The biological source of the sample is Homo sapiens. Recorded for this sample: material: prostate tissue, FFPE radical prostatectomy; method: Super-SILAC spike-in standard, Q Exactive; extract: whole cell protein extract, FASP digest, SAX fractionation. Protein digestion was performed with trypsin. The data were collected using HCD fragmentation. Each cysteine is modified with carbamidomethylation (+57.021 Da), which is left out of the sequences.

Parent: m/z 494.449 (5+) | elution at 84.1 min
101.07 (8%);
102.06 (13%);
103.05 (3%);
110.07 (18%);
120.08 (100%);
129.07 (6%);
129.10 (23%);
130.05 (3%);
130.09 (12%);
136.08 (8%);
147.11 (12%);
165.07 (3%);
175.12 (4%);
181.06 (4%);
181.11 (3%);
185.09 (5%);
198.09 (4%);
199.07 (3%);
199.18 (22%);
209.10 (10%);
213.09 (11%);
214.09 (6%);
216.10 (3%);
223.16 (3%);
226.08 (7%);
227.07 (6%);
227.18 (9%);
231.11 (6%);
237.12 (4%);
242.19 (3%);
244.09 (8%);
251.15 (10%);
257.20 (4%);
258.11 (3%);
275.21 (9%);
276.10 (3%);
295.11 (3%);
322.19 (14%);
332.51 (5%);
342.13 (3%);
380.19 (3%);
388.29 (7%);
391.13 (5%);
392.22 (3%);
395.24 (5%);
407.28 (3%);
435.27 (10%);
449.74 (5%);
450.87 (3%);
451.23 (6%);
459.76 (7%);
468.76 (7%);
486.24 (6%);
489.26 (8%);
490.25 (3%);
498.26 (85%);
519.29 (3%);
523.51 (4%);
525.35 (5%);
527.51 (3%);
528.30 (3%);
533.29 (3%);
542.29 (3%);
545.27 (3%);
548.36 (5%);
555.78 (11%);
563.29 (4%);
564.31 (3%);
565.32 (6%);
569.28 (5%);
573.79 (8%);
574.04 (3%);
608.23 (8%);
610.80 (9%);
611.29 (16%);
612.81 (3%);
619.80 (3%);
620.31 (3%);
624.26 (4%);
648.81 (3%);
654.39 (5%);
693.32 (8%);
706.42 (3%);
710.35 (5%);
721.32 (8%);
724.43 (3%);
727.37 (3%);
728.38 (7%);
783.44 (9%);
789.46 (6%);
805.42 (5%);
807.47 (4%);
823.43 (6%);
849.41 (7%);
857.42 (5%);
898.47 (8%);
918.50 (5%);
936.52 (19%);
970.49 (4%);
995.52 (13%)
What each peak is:
147.11  y1 +K
275.21  y2 +K
388.29  y3 +L
525.35  y4 +H
654.39  y5 +E
783.44  y6 +E
392.22  y6^2
898.47  y7 +D
449.74  y7^2
995.52  y8 +P
498.26  y8^2
332.51  y8^3
555.78  y9^2 +D
619.80  y10^2 +Q
693.32  y11^2 +M[Oxidation]
227.18  b2 +IL
435.27  b4 +AH
548.36  b5 +L
706.42  b7 +TG
807.47  b8 +T
936.52  b9 +E
468.76  b9^2
542.29  b10^2 +F
129.10  y1-H2O
130.09  y1-NH3
257.20  y2-H2O
489.26  y8-H2O^2
610.80  y10-H2O^2
611.29  y10-NH3^2
789.46  b8-H2O
395.24  b8-H2O^2
918.50  b9-H2O
459.76  b9-H2O^2
533.29  b10-H2O^2
199.18  a2
407.28  a4
181.11  internal AH-CO
185.09  internal DP-CO
209.10  internal AH
213.09  internal DP
216.10  internal QD-CO
223.16  internal HL-CO
242.19  internal LK
244.09  internal QD
251.15  internal HL
276.10  internal M[Oxidation]Q
295.11  internal FM[Oxidation]
322.19  internal LAH
342.13  internal PDE
380.19  internal EHL
391.13  internal M[Oxidation]QD
721.32  internal PDEEHL
101.07  imm. Q
102.06  imm. E
110.07  imm. H
120.08  imm. F
620.31  y10^2+i
Leading candidate: ILAHLTGTEFM[Oxidation]QDPDEEHLKK
Reliability: high, 99%
Alternatives: none
Explained intensity: 76%
Species: Homo sapiens
Neutral mass: 2467.209 Da
Order not shown by the fragments: A3-H4, T6-G7